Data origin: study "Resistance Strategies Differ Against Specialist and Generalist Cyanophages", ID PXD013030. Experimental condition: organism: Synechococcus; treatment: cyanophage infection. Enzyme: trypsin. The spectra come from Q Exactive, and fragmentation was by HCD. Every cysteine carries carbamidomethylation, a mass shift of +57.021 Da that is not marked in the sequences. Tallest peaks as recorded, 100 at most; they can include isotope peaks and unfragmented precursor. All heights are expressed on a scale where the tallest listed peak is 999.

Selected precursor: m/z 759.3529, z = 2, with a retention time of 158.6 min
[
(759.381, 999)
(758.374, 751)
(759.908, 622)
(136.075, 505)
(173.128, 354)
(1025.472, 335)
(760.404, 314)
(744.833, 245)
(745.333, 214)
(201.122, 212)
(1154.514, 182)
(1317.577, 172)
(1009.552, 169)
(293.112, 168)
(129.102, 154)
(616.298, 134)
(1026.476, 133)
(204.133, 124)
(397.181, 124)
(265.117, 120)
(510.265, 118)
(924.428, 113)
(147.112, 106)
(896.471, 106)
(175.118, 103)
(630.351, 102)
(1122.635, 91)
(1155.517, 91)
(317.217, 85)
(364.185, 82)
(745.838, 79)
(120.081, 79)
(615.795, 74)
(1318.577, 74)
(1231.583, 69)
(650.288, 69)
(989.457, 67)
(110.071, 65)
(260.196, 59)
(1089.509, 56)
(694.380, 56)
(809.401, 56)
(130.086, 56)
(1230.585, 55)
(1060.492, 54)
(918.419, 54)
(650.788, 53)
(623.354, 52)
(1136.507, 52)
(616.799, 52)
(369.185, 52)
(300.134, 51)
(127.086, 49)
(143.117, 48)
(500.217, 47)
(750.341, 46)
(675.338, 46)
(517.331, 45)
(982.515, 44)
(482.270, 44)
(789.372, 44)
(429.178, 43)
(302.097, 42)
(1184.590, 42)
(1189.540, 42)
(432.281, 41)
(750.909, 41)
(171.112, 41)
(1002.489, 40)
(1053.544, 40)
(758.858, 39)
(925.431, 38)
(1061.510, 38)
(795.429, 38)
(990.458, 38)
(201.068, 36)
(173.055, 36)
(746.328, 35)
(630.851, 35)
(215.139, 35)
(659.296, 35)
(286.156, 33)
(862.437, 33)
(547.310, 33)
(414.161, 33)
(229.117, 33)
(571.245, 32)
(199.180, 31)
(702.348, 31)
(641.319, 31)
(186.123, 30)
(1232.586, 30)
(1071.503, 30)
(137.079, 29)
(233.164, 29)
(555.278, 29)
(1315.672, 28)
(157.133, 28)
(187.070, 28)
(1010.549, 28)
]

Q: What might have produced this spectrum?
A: {"SLYETDDFDTALK": "almost certain"}

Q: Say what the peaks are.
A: 120.081 imm(F) | 129.102 y1-18 | 130.086 y1-17 | 136.075 imm(Y) | 137.079 imm(Y) isotope | 147.112 y1 | 173.128 a2 | 201.122 b2 | 260.196 y2 | 364.185 b3 | 432.281 y4 | 547.310 y5 | 650.288 y11-18^2+ | 650.788 y11-18^2+ isotope | 659.296 y11^2+ | 694.380 y6 | 750.341 prec-18^2+ | 809.401 y7 | 924.428 y8 | 925.431 y8 isotope | 1025.472 y9 | 1026.476 y9 isotope | 1136.507 y10-18 | 1154.514 y10 | 1155.517 y10 isotope | 1317.577 y11 | 1318.577 y11 isotope
Likely also present: TSAHLLTYDSILGK (2+, m/z 759.91): 204.133 y2 | 317.217 y3 | 397.181 b4 | 510.265 b5 | 517.331 y5 | 896.471 y8 | 1002.489 b9 | 1009.552 y9 | 1122.635 y10